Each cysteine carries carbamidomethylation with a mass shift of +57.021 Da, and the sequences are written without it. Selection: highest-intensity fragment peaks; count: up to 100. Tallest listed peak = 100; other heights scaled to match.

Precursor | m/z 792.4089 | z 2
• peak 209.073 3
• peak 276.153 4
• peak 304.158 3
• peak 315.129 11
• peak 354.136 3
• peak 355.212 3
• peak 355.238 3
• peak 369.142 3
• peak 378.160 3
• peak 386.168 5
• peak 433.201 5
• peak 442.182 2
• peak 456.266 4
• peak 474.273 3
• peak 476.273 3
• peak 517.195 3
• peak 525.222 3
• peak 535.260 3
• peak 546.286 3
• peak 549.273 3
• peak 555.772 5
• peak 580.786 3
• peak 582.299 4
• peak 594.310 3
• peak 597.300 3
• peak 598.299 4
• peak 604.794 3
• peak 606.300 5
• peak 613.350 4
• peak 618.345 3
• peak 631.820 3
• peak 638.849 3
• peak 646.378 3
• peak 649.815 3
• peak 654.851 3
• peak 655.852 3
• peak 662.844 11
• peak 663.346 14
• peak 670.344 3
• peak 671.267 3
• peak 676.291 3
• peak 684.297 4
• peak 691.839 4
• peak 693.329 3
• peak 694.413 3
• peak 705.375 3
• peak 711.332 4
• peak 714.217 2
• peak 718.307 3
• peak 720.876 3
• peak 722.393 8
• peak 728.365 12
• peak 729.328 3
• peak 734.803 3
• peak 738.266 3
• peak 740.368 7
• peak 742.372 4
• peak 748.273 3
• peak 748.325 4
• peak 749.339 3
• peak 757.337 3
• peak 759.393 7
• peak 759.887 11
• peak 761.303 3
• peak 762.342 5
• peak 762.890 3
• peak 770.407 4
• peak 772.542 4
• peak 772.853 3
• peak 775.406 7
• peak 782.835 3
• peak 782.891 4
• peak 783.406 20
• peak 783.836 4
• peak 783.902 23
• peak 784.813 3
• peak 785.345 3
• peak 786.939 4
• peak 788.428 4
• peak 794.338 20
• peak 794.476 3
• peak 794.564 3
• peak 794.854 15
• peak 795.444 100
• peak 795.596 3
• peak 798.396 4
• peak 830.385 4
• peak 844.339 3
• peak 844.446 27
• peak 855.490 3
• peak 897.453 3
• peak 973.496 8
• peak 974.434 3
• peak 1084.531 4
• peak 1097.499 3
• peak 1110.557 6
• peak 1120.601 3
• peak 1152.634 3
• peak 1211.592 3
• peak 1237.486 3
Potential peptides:
1. KMLTHEGQIIEER (99%)
Theoretical neutral mass: 1582.8137 Da; Error: -6.6 ppm; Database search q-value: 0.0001; Protein: TonB-dependent receptor (BB050_00206, A0AAC9D0G1); Precursor neutral mass: 1582.803 Da; Order taken from the database: G7-I9, E12-R13
Fragment matches:
* 304.158 = y2
* 315.129 = int. EGQ
* 355.212 = b3-18
* 433.201 = y3
* 456.266 = b4-18
* 474.273 = b4
* 546.286 = y4
* 555.772 = y9^2
* 594.310 = b5-17
* 597.300 = y10-18^2
* 606.300 = y10^2
* 631.820 = b11-18^2
* 662.844 = y11^2
* 663.346 = y11^2 isotope
* 728.365 = y12^2
* 740.368 = b6
* 770.407 = y6-17
* 783.406 = p-18^2
* 783.902 = p-17^2
* 844.446 = y7
* 973.496 = y8
* 1110.557 = y9
* 1211.592 = y10

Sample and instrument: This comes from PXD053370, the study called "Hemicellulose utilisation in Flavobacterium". In terms of species, the sample is from Flavobacterium sp. F52. Conditions of this sample: strain: DSM2064 (UW101); material: whole cells; medium: minimal A medium with xyloglucan. Protein digestion was performed with trypsin. The instrument used was Orbitrap Fusion.